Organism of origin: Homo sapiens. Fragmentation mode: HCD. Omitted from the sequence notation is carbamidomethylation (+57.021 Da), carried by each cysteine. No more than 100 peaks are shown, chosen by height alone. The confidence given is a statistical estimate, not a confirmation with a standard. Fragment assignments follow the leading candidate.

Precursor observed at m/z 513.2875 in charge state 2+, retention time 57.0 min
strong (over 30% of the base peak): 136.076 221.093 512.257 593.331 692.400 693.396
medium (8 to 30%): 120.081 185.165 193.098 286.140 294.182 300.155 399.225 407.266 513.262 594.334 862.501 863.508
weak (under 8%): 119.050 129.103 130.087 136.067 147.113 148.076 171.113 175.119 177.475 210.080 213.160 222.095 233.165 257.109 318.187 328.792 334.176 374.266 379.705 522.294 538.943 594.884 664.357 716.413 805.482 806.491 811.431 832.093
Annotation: 147.113 -> y1, 294.182 -> y2, 407.266 -> y3, 522.294 -> y4, 593.331 -> y5, 692.400 -> y6, 805.482 -> y7, 862.501 -> y8, 221.093 -> b2, 334.176 -> b3, 129.103 -> y1-H2O, 130.087 -> y1-NH3, 193.098 -> a2, 171.113 -> int GI, 185.165 -> int IV-CO, 213.160 -> int IV, 286.140 -> int VAD, 300.155 -> int ADL, 399.225 -> int IVAD, 120.081 -> imm F, 136.076 -> imm Y, 222.095 -> b2 13C, 594.334 -> y5 13C, 806.491 -> y7 13C, 863.508 -> y8 13C
Assignment: YGIVADLFK (prob. 99%)
Calculated monoisotopic mass: 1024.5593 Da
Precursor error: +1.1 ppm
Share of listed intensity explained: 74%
Protein match: Electron transfer flavoprotein subunit alpha, mitochondrial (ETFA, P13804)
Residues: 313-321
Species: Homo sapiens
Precursor neutral mass: 1024.560 Da
Residues the ladder does not order: none